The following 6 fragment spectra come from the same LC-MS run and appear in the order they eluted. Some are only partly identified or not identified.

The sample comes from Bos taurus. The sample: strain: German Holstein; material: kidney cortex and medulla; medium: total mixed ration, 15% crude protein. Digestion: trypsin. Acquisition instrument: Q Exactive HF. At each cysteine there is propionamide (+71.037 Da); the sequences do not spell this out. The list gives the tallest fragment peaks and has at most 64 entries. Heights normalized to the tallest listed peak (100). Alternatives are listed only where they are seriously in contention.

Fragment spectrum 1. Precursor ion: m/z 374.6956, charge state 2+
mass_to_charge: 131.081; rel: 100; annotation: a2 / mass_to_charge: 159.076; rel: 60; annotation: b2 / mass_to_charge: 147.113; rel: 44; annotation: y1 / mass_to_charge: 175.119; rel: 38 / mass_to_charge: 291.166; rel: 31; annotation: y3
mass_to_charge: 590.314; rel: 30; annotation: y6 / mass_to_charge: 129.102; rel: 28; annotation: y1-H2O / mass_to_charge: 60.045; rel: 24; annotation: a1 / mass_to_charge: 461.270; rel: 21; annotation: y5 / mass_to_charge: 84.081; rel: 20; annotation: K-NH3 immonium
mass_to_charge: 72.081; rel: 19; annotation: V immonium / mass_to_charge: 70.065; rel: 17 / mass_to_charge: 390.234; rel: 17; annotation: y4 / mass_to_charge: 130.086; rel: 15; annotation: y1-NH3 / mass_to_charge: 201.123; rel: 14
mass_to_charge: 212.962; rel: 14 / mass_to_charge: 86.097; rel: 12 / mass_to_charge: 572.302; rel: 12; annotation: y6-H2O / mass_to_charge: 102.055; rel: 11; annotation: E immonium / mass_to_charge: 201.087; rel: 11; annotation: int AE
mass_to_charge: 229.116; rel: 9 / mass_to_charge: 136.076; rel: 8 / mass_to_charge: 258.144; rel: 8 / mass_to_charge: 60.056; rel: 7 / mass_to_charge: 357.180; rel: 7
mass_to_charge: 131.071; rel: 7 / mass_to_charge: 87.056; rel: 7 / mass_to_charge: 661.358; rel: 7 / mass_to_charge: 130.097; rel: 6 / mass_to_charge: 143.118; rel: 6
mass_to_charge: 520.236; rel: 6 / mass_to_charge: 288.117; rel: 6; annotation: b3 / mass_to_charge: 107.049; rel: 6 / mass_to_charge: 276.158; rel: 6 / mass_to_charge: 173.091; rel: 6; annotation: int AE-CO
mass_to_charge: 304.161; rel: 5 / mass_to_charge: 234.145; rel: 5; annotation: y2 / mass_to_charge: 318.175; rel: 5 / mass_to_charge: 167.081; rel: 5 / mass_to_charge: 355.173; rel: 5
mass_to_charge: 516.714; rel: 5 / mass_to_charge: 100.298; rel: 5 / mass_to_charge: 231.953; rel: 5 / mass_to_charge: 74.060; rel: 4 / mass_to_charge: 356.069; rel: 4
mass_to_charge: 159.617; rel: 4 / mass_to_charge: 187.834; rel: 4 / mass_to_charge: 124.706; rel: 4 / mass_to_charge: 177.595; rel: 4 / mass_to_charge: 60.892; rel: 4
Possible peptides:
#1 SAEAVGSK | firm, 99%
Theoretical neutral mass: 747.3763 Da
Share of listed intensity explained: 65%
Protein: Replication protein A subunit (RPA1, Q0VCV0)
Position in protein: 104-111
Residues the ladder does not order: S1-A2

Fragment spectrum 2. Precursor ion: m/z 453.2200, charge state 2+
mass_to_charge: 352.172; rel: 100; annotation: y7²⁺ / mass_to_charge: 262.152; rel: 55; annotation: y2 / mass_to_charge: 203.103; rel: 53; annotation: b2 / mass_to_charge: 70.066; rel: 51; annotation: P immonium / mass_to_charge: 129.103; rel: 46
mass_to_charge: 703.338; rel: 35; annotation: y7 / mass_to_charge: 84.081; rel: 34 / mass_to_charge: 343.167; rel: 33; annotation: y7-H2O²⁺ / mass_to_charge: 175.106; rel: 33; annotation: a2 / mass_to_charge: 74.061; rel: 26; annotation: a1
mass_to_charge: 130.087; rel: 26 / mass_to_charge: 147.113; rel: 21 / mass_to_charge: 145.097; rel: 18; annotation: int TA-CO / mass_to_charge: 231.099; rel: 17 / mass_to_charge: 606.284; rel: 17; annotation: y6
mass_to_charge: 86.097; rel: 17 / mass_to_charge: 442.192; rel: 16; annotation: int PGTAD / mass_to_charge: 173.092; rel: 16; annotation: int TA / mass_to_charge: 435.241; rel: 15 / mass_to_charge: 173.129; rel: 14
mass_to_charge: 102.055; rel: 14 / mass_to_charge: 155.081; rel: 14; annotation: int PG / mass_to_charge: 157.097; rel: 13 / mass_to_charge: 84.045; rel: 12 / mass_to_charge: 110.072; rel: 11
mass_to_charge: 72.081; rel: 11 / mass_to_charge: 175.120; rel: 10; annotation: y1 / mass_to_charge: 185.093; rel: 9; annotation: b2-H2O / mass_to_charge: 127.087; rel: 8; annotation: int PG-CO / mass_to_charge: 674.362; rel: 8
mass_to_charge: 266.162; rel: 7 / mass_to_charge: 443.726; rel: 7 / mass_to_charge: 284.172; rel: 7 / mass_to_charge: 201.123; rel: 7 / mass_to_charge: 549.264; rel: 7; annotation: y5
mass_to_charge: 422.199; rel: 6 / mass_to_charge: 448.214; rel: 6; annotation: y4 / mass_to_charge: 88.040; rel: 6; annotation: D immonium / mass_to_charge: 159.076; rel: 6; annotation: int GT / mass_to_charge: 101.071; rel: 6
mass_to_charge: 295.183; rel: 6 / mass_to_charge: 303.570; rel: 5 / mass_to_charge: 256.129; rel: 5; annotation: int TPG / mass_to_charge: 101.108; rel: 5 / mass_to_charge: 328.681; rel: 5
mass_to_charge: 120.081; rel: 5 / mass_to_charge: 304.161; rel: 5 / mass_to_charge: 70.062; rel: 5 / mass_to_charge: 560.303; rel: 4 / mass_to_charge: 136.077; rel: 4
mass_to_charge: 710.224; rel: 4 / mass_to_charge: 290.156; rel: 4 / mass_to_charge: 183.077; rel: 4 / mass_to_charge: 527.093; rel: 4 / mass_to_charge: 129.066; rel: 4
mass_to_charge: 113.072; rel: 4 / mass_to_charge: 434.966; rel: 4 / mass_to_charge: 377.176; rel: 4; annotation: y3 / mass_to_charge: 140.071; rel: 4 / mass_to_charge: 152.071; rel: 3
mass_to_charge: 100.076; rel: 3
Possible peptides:
#1 TTPGTADSR | firm, 99%
Theoretical neutral mass: 904.4250 Da
Share of listed intensity explained: 58%
Protein: m7GpppN-mRNA hydrolase NUDT17 (NUDT17, A4FUG7)
Position in protein: 268-276
Residues the ladder does not order: none

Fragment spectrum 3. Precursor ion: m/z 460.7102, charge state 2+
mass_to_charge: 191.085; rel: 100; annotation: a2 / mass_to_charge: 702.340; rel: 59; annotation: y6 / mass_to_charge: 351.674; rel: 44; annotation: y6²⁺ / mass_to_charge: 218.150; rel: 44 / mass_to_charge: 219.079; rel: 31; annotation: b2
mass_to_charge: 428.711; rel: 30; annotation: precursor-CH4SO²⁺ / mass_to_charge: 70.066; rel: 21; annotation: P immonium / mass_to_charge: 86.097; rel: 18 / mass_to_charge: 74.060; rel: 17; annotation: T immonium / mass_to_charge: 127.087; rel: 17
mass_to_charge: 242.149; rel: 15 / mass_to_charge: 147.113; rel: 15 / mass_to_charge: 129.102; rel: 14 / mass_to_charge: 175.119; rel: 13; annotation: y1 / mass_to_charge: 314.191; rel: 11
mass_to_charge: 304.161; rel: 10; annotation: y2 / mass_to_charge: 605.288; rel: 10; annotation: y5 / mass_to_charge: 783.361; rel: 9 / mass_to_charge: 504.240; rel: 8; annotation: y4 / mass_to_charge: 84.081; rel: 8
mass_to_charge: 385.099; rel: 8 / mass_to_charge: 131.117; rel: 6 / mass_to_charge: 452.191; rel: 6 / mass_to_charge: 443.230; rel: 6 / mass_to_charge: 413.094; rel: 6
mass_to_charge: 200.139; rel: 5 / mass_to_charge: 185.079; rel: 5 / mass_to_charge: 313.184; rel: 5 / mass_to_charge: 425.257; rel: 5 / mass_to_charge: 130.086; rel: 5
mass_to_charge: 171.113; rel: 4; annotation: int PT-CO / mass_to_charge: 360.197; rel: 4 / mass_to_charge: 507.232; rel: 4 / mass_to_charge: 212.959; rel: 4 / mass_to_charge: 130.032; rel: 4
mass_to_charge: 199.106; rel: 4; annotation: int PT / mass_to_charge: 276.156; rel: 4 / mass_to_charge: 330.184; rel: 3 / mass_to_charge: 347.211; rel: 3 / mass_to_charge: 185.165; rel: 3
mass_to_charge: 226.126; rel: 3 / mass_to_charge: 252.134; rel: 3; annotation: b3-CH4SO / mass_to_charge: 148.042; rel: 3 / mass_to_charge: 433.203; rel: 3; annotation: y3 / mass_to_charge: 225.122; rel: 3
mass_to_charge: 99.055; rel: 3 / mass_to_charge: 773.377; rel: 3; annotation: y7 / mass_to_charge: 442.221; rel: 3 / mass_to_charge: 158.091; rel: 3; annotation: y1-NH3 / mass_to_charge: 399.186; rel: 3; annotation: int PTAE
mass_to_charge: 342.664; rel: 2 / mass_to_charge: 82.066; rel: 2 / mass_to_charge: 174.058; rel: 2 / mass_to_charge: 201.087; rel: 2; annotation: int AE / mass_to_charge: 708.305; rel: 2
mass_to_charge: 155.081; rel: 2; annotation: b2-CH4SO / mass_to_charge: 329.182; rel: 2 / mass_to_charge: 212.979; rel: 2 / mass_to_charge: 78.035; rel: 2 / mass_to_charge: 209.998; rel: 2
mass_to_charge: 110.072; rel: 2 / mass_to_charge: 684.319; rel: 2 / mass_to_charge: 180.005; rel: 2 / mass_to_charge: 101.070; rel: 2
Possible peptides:
#1 M[Oxidation]APTAEER | firm, 99%
Theoretical neutral mass: 919.4069 Da
Share of listed intensity explained: 57%
Protein: Acyl-coenzyme A thioesterase 9, mitochondrial (ACOT9, Q3SWX2)
Position in protein: 249-256
Residues the ladder does not order: none

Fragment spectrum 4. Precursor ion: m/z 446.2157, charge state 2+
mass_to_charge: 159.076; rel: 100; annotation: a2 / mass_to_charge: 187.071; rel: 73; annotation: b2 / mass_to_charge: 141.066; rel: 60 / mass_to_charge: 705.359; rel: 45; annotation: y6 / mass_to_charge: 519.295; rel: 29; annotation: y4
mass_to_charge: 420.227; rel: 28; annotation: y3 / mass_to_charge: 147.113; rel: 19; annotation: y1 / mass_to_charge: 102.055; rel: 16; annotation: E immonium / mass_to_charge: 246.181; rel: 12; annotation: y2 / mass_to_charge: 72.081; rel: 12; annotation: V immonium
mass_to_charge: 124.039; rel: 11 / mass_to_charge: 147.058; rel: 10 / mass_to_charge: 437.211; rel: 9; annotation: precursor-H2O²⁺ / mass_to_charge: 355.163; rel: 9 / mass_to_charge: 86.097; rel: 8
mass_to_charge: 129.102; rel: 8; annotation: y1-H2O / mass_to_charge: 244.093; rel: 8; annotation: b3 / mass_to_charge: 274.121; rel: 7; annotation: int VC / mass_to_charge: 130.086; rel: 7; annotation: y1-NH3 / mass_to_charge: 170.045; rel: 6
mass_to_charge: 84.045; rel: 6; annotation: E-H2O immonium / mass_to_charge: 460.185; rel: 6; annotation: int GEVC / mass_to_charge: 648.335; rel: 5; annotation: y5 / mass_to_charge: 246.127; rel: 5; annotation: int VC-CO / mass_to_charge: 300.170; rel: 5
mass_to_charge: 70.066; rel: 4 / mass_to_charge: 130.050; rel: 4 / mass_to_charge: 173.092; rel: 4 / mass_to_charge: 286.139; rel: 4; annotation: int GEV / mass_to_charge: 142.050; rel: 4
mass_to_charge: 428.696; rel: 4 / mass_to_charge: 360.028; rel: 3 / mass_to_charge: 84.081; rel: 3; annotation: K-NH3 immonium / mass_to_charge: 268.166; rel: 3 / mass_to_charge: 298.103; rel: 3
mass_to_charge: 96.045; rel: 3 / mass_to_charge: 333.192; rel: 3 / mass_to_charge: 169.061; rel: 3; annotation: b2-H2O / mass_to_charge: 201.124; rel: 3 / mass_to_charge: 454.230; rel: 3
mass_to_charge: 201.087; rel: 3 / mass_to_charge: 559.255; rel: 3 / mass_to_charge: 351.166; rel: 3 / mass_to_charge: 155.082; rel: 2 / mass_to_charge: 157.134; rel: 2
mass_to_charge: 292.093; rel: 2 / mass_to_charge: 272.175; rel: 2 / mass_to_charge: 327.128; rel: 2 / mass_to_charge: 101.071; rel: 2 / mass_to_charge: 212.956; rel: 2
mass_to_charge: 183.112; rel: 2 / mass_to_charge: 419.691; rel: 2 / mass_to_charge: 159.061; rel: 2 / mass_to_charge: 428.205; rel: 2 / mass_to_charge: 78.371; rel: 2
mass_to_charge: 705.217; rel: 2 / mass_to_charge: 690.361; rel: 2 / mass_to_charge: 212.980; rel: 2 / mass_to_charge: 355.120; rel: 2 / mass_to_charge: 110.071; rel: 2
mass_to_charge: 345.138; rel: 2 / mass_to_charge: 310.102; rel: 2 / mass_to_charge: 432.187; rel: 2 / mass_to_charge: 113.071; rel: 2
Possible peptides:
#1 GEGEVCVK | firm, 99%
Theoretical neutral mass: 890.4168 Da
Share of listed intensity explained: 67%
Protein: Long-chain-fatty-acid--CoA ligase (ACSL1, A0AAA9TPD6)
Position in protein: 575-582
Residues the ladder does not order: G1-E2

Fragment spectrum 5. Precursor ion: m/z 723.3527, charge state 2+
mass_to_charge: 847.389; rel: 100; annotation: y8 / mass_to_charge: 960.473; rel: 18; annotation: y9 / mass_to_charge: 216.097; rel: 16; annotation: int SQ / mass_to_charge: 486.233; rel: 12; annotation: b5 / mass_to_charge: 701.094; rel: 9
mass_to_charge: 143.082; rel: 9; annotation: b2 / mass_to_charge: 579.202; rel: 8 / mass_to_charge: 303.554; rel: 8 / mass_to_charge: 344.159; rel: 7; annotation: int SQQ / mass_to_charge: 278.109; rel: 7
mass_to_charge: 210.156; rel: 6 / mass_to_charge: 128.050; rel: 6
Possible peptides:
#1 AASQQLPNSSEASR | tentative, 60%
#2 anything else | tentative, 40%

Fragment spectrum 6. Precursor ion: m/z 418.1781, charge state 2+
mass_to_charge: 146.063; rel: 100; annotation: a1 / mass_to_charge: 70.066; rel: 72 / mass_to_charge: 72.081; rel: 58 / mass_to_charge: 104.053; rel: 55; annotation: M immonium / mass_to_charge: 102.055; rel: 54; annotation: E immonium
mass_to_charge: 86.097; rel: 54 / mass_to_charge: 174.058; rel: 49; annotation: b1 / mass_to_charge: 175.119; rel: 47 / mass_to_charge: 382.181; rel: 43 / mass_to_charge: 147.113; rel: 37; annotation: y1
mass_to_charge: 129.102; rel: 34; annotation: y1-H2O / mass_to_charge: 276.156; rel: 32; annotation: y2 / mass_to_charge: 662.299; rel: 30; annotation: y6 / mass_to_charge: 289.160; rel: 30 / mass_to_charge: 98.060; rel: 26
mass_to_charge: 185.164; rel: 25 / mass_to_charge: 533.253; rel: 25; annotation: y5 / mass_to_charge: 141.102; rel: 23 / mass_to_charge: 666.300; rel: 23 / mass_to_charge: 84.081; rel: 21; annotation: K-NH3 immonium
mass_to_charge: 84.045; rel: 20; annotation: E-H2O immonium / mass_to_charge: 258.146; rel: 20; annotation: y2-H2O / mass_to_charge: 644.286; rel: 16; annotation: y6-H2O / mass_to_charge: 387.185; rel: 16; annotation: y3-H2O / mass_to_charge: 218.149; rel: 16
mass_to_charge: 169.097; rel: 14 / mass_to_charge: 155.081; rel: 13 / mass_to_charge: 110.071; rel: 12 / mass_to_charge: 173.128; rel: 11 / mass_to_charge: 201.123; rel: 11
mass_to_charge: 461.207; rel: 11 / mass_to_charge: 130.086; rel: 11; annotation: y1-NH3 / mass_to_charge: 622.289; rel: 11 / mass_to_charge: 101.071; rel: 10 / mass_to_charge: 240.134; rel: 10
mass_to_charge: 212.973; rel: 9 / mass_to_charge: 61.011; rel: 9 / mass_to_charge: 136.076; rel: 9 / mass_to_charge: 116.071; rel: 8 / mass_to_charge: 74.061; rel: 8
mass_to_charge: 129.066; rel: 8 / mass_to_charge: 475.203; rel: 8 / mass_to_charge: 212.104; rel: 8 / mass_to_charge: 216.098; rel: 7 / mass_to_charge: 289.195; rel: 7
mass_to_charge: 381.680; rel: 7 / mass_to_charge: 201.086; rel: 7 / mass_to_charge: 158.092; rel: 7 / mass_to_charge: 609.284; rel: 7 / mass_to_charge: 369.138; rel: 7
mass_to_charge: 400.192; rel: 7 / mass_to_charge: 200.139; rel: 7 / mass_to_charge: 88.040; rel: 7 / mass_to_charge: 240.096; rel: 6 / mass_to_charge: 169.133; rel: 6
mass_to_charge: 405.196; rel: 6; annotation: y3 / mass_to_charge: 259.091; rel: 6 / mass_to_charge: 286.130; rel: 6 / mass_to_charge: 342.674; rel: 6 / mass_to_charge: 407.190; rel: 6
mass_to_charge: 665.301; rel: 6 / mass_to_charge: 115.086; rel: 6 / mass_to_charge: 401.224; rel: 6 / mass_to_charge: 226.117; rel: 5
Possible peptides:
#1 [Acetyl]-MEGAEEK | firm, 99%
Theoretical neutral mass: 834.3429 Da
Share of listed intensity explained: 42%
Residues the ladder does not order: G3-A4